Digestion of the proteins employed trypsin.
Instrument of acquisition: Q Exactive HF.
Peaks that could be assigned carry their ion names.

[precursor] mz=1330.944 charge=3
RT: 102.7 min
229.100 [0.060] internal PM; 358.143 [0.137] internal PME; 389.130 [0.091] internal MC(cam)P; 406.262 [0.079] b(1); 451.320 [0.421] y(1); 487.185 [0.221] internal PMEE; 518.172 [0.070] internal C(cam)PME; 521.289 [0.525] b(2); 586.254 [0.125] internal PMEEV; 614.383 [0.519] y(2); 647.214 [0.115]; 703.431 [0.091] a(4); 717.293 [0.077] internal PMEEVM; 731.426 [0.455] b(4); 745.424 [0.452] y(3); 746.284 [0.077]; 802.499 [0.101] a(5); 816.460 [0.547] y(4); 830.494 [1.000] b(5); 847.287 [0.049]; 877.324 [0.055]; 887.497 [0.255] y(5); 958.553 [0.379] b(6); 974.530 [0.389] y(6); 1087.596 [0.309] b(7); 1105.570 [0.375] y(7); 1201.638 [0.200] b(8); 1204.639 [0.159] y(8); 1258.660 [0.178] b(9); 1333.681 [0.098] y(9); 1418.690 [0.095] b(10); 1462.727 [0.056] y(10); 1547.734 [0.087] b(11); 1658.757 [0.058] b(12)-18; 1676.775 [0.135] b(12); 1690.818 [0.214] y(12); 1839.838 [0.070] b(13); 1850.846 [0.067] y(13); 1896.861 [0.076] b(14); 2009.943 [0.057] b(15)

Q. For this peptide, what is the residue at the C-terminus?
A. Residue: lysine (K).

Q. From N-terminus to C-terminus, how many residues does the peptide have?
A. The peptide has 29 residues.

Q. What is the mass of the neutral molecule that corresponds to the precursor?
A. 3989.810 Da, calculated as (m/z − 1.00728) × 3.

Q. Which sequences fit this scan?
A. (tmtpro)-TDPLVQENGC(cam)EEYGIMC(cam)PMEEVMSAAMYK(tmtpro)
Assignment confidence: confident
Runners-up: -

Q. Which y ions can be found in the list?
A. y1, y2, y3, y4, y5, y6, y7, y8, y9, y10, y12 and y13.

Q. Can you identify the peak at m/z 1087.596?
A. The ion observed at m/z 1087.596 is b(7). It represents the first 7 residues (TDPLVQE), charge 1+.

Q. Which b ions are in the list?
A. b1, b2, b4, b5, b6, b7, b8, b9, b10, b11, b12, b13, b14 and b15.

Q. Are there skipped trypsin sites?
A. Missed cleavages: none.